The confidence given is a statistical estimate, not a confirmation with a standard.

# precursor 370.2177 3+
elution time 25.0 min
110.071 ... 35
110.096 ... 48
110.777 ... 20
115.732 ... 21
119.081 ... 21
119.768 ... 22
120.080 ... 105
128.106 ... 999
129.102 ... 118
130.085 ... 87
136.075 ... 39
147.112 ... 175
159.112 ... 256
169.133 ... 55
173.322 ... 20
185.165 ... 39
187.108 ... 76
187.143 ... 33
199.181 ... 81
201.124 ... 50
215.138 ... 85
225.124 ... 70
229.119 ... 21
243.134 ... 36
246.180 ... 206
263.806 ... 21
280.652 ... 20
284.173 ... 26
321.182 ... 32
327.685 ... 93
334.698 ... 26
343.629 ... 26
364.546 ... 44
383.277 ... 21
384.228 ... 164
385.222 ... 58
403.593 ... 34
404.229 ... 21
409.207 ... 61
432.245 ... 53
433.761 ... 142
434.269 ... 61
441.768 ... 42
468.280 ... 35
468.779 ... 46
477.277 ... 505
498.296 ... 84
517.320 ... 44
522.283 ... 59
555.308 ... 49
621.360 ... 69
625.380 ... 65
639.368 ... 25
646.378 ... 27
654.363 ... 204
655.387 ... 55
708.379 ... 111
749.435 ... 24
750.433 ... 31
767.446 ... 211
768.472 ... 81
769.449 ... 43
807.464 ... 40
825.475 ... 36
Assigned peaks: 147.112 (y1); 246.180 (y2); 654.363 (y5); 327.685 (y5 2+); 767.446 (y6); 384.228 (y6 2+); 433.761 (y7 2+); 477.277 (y8 2+); 243.134 (b2); 129.102 (y1-H2O); 130.085 (y1-NH3); 749.435 (y6-H2O); 225.124 (b2-H2O); 128.106 (a1); 215.138 (a2); 364.546 (precursor-NH3 3+); 159.112 (internal-SV-CO); 187.108 (internal-SV); 110.071 (H immonium)
First choice: [Acetyl]-LSVIHRDVK
ID confidence: firm
Cleavages seen: 6 of 8; Residues the ladder does not order: H5-D7

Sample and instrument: This one is from Homo sapiens. The protein sample was treated with trypsin for digestion. Fragmented by HCD.